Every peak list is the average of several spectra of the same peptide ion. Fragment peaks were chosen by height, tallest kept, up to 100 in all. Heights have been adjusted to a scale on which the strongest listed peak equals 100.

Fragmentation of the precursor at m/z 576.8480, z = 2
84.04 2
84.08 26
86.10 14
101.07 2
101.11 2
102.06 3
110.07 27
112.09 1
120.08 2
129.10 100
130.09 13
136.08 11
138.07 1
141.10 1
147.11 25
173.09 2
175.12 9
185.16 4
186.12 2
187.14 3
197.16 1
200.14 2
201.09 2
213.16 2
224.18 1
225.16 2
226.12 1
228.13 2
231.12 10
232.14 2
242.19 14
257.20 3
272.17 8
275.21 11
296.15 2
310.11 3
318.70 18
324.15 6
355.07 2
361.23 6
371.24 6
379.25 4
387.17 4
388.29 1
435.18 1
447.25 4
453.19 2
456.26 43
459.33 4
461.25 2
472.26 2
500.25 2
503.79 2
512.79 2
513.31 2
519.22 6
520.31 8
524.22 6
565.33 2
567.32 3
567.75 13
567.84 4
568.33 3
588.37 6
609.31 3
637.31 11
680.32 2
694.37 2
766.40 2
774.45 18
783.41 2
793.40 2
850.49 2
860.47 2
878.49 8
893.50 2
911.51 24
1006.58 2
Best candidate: LKHWEAIKK
P(correct): 99%
Alternative assignments: none
Modifications: none; Formula: C55H89N15O12; Calculated mass: 1151.6815 Da; Matched intensity: 73%; Bond coverage: 8 of 8; Residues the ladder does not order: none
What each peak is: 129.10 y1-H2O, 456.26 y7^2+, 110.07 imm H, 84.08 imm K-NH3, 147.11 y1, 911.51 y7, 774.45 y6, 86.10 imm L/I, 242.19 b2, 130.09 y1-NH3, 275.21 y2, 520.31 y8^2+, 878.49 b7, 324.15 HW internal, 524.22 HWEA internal, 588.37 y5, 361.23 b3-H2O, 387.17 WEA internal, 379.25 b3, 447.25 y7-H2O^2+, 459.33 y4, 102.06 imm E, 568.33 precursor-NH3^2+, 257.20 y2-H2O, 101.11 imm K, 453.19 HWE internal, 296.15 HW-CO internal, 173.09 EA-CO internal, 225.16 b2-NH3, 893.50 y7-H2O, 84.04 imm E-H2O, 1006.58 b8, 201.09 EA internal, 694.37 b5, 500.25 WEAI internal, 850.49 a7, 860.47 b7-H2O, 565.33 b4, 388.29 y3, 224.18 b2-H2O, 435.18 HWE-H2O internal

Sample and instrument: Sample source (organism): Escherichia coli. Method used for fragmentation: HCD.